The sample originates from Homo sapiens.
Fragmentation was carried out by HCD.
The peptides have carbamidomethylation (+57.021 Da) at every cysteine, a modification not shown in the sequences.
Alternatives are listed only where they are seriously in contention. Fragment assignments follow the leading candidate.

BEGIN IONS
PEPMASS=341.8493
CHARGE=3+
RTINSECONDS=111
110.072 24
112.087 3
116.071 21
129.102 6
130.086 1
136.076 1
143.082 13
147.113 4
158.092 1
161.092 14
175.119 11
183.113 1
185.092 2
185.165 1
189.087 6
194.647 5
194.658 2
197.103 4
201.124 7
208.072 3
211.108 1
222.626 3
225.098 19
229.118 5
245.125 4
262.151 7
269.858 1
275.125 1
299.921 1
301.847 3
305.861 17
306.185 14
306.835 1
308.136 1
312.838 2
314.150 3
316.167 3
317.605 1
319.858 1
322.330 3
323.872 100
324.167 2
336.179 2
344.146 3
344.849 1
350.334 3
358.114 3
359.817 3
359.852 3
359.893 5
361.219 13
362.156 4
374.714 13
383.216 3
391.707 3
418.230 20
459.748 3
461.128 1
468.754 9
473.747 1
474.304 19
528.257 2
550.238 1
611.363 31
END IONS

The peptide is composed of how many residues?
Its length is 9 residues.

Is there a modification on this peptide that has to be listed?
No modifications to list.

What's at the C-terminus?
Arginine, written R.

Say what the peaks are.
y1 at 175.119, y2 at 262.151, y3 at 361.219, y4 at 474.304, y5 at 611.363, y5++ at 306.185, y6++ at 374.714, y7++ at 418.230, y8++ at 468.754, y8+++ at 312.838, b2 at 189.087, b5 at 550.238, y1-NH3 at 158.092, y2-NH3 at 245.125, y8-H2O++ at 459.748, a2 at 161.092, internal SH-CO at 197.103, internal SH at 225.098, internal HH at 275.125, internal SHH-H2O at 344.146, internal SHH at 362.156, H immonium at 110.072, R-NH3 immonium at 112.087

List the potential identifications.
1) STSHHLVSR | 99%